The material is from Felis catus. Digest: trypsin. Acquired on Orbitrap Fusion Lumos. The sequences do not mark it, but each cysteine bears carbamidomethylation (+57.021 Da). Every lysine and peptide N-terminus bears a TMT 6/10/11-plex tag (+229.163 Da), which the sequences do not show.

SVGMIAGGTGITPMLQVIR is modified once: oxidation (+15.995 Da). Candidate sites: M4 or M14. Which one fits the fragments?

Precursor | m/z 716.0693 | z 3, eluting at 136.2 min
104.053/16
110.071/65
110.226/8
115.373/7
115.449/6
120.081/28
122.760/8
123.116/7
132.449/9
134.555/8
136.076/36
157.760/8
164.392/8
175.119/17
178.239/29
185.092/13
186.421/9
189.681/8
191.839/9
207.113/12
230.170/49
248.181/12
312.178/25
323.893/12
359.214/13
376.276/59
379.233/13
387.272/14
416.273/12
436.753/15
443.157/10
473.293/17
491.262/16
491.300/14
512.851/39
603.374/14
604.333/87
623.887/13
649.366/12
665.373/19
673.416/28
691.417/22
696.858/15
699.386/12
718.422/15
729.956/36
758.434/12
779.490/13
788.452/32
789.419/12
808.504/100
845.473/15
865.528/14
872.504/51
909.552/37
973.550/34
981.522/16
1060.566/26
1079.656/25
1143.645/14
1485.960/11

b4 at 604.333, y7 at 872.504 and y8 at 973.550 can be explained by M14 but not by M4. Site = M14; peptide = SVGMIAGGTGITPM[+15.9949]LQVIR.

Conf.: 99%
Marked peaks:
m/z 175.12: y1 +R
m/z 387.27: y3 +VI
m/z 872.50: y7
m/z 436.75: y7^2
m/z 973.55: y8 +T
m/z 1143.65: y10 +GI
m/z 416.27: b2 +SV
m/z 473.29: b3 +G
m/z 604.33: b4 +M
m/z 788.45: b6 +IA
m/z 845.47: b7 +G
m/z 1060.57: b10 +GTG
m/z 808.50: y7-CH4SO
m/z 909.55: y8-CH4SO
m/z 1079.66: y10-CH4SO
m/z 104.05: Imm-M
m/z 230.17: whole tag